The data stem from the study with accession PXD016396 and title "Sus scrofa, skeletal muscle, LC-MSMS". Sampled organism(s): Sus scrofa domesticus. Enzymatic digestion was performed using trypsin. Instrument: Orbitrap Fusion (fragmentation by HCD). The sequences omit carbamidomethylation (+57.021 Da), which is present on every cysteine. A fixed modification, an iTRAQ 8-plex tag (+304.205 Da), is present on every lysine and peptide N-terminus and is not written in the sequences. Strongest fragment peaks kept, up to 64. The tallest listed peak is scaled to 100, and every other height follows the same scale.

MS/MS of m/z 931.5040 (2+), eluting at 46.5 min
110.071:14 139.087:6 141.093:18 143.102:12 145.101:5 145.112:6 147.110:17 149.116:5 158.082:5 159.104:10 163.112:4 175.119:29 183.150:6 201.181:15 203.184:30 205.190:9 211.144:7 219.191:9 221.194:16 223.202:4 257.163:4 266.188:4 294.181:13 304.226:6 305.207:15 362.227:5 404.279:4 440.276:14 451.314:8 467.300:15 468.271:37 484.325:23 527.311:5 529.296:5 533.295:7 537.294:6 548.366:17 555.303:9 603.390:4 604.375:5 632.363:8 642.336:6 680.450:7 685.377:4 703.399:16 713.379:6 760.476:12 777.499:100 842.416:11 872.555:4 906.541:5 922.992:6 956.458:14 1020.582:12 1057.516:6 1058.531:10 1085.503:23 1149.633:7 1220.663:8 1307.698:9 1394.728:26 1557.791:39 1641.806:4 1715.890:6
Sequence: YSSAENEPPVPLVR (99%)
Modified residues: only the fixed ones; Matched intensity: 55%; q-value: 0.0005; Observed mass: 1860.993 Da; Peptide ends: one end was not made by the enzyme
What each peak is:
- y7, 777.499
- b1, 468.271
- y1, 175.119
- y13, 1394.728
- y4, 484.325
- b7, 1085.503
- y4-17, 467.300
- a1, 440.276
- b6, 956.458
- PPV internal, 294.181
- y9, 1020.582
- y7-17, 760.476
- b5, 842.416
- b2, 555.303
- y12, 1307.698
- y11, 1220.663
- PL internal, 211.144
- y10, 1149.633
- y6, 680.450
- a7, 1057.516
- b3, 642.336
- precursor-17^2, 922.992
- b2-18, 537.294
- b4, 713.379
- PL-28 internal, 183.150
- a2, 527.311
- y8, 906.541
- y2-17, 257.163
- PPVPLV internal, 603.390